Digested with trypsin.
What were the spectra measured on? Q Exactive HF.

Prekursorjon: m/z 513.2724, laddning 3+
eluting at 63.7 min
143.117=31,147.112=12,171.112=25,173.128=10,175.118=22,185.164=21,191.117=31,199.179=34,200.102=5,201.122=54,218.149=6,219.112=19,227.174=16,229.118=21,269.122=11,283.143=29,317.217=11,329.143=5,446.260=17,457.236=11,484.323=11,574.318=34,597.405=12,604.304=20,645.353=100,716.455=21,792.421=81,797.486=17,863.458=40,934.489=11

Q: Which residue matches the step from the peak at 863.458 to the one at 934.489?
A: A gap of 71.031 fits alanine (A), residue mass 71.037.

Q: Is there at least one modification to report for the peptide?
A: No, nothing to report.

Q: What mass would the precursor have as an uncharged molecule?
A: 1536.795 Da, the result of (m/z minus 1.00728) times 3.

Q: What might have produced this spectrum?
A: VAGASAFAAFAQEVAK, very high

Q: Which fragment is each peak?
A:
* 143.117 = a2
* 147.112 = y1
* 171.112 = b2
* 191.117 = internal-AF-CO
* 200.102 = internal-AQ
* 201.122 = y2-NH3
* 218.149 = y2
* 219.112 = internal-AF
* 229.118 = internal-EV
* 317.217 = y3
* 329.143 = internal-AQE
* 446.260 = y4
* 457.236 = b6
* 574.318 = y5
* 604.304 = b7
* 645.353 = y6
* 792.421 = y7
* 863.458 = y8
* 934.489 = y9

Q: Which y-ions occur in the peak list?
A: y1, y2, y3, y4, y5, y6, y7, y8 and y9.

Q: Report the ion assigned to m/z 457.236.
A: m/z 457.236 is labelled b6, which refers to the first 6 residues (VAGASA), charge 1+.